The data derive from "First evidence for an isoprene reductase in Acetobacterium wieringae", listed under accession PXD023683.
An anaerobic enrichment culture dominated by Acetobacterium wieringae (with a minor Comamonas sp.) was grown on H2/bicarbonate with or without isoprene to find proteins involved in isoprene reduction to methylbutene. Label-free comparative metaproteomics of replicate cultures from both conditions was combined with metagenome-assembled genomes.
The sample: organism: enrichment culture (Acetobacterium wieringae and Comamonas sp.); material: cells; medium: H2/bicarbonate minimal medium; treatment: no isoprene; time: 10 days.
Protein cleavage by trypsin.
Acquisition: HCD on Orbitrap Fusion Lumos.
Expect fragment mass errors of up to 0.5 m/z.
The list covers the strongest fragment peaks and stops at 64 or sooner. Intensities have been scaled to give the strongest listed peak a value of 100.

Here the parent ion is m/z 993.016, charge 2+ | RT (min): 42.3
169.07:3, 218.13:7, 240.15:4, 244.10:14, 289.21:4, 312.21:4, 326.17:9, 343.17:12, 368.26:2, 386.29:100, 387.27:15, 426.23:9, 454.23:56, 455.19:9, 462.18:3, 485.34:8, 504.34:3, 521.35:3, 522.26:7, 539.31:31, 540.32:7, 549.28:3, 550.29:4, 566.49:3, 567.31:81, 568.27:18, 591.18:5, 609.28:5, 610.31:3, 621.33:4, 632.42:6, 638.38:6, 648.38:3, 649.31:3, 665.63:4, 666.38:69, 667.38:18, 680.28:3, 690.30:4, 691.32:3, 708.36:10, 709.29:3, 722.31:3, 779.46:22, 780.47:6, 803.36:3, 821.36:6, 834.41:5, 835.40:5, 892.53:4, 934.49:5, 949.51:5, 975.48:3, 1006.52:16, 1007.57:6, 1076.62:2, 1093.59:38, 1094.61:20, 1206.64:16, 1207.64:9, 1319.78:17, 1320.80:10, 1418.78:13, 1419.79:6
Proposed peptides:
- (pyro)-QVDQIVLISGDSDFVPAAK (confidence 0.99)
Mods: cyclisation to pyroglutamate on the N-terminus | Formula: C89H141N21O30 | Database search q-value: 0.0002 | Precursor neutral mass: 1984.017 Da
Peaks accounted for: y2 218.13, y3 289.21, y4 386.29, y5 485.34, y6 632.42, y8 834.41, y9 949.51, y10 1006.52, y11 1093.59, y12 1206.64, y13 1319.78, y14 1418.78, b3 326.17, b4 454.23, b5 567.31, b6 666.38, b7 779.46, b8 892.53, y4-18 368.26, b5-18 549.28, b5-17 550.29, b6-18 648.38, b6-17 649.31, a4 426.23, a5 539.31, a6 638.38, y4 M+1 387.27, b4 M+1 455.19, b5 M+1 568.27, b6 M+1 667.38, b7 M+1 780.47, y10 M+1 1007.57, y11 M+1 1094.61, y12 M+1 1207.64, y13 M+1 1320.80, y14 M+1 1419.79